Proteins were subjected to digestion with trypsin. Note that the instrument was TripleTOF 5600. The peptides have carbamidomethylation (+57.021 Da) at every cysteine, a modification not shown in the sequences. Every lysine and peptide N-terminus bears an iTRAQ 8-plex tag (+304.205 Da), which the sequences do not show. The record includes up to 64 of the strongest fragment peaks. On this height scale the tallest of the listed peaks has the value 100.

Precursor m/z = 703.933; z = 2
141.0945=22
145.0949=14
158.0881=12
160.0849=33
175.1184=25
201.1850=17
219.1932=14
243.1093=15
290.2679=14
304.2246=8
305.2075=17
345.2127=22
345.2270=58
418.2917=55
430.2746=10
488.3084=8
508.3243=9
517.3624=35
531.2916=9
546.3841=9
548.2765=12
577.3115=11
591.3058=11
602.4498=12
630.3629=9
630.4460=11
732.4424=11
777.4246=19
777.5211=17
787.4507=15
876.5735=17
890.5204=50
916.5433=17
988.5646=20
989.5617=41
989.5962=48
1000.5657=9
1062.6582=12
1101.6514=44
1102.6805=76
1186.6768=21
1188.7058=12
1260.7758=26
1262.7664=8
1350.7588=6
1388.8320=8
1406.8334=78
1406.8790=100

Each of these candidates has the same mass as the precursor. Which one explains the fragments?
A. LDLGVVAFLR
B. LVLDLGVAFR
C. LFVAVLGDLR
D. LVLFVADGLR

(D)

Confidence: almost certain, 99%
Peaks accounted for:
175.1184 y_1
345.2270 y_3
418.2917 b_1
517.3624 b_2
531.2916 y_5
602.4498 a_3
630.3629 y_6
630.4460 b_3
777.4246 y_7
777.5211 b_4
876.5735 b_5
890.5204 y_8
989.5617 y_9
1062.6582 b_7
1101.6514 b_8-H2O